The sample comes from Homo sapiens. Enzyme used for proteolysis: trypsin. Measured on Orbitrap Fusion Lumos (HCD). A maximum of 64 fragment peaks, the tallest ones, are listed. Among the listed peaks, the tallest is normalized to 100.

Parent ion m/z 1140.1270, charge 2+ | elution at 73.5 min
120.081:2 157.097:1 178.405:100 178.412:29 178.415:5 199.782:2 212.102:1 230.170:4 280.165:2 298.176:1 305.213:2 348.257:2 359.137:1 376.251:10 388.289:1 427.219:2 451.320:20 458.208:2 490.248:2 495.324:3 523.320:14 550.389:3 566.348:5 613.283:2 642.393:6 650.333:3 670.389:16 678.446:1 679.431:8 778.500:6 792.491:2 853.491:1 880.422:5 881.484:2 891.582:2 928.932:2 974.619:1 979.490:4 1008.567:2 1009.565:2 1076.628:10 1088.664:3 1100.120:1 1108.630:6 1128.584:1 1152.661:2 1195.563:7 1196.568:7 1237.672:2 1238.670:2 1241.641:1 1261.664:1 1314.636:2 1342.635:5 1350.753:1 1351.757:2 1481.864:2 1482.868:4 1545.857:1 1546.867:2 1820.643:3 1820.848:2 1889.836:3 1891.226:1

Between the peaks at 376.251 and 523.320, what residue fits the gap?
Gap: 147.069 | Match: phenylalanine (F) | Residue mass: 147.068

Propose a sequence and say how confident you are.
[+304.2071]-AFFPNM[+15.9949]VNM[+15.9949]IVLDK[+304.2071]
Confidence: 0.99

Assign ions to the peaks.
451.320 = y1 +K[+304.2071]; 566.348 = y2 +D; 679.431 = y3 +L; 778.500 = y4 +V; 891.582 = y5 +I; 1152.661 = y7 +NM[+15.9949]; 376.251 = b1 +[+304.2071]-A; 523.320 = b2 +F; 670.389 = b3 +F; 881.484 = b5 +PN; 1241.641 = b8 +M[+15.9949]VN; 974.619 = y6-CH4SO; 1088.664 = y7-CH4SO; 1545.857 = y11-CH4SO; 348.257 = a1; 495.324 = a2; 642.393 = a3; 853.491 = a5; 359.137 = int(PNM[+15.9949]); 458.208 = int(PNM[+15.9949]V); 120.081 = imm(F); 305.213 = cleaved tag; 1546.867 = y11-CH4SO 13C
Likely co-fragmented peptide: [+304.2071]-TEDTEVTDFPSLEEGILTQSENQVK[+304.2071] [z=3] - 550.389 = y2; 650.333 = b3; 678.446 = y3; 792.491 = y4; 880.422 = b5; 979.490 = b6; 1008.567 = y6; 1195.563 = b8; 1237.672 = y8; 1342.635 = b9; 1350.753 = y9